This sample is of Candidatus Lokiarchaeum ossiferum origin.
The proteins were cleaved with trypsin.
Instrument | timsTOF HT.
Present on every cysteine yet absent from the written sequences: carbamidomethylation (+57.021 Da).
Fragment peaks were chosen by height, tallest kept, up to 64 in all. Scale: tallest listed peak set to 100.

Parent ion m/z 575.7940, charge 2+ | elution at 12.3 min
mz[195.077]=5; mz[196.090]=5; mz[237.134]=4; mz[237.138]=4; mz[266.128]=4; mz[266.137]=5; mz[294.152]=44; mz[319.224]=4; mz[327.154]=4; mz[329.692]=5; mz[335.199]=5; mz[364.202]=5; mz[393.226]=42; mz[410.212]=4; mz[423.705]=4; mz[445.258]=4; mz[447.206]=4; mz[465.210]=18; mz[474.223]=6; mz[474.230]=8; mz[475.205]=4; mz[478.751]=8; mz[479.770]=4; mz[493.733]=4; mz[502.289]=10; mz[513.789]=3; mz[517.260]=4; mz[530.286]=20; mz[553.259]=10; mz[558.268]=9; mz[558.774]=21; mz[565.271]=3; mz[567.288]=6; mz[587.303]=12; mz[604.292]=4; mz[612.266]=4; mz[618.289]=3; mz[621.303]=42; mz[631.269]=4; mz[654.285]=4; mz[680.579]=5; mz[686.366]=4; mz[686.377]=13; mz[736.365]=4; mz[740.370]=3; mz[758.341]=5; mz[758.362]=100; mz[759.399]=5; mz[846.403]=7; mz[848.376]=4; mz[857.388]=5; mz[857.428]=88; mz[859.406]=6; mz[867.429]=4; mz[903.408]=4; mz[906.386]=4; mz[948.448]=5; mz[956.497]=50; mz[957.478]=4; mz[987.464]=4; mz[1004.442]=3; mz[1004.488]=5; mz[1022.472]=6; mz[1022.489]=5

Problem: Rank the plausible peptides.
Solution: GHVVHGVCTGK
Reliability: confident, 99%
Alternatives: none in contention

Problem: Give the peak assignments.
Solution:
758.362  y7
857.428  y8
956.497  y9
294.152  b3
393.226  b4
621.303  y6
530.286  b5
465.210  y4
686.377  b7
587.303  b6
502.289  a5
478.751  y9++
474.230  b9++
846.403  b8
567.288  prec-NH3++
1004.488  b10
423.705  b8++
237.134  int(HV)
493.733  b10-H2O++
447.206  y4-H2O

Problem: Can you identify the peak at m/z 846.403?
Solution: The annotation at m/z 846.403 is b8, which stands for the first 8 residues (GHVVHGVC), charge 1+.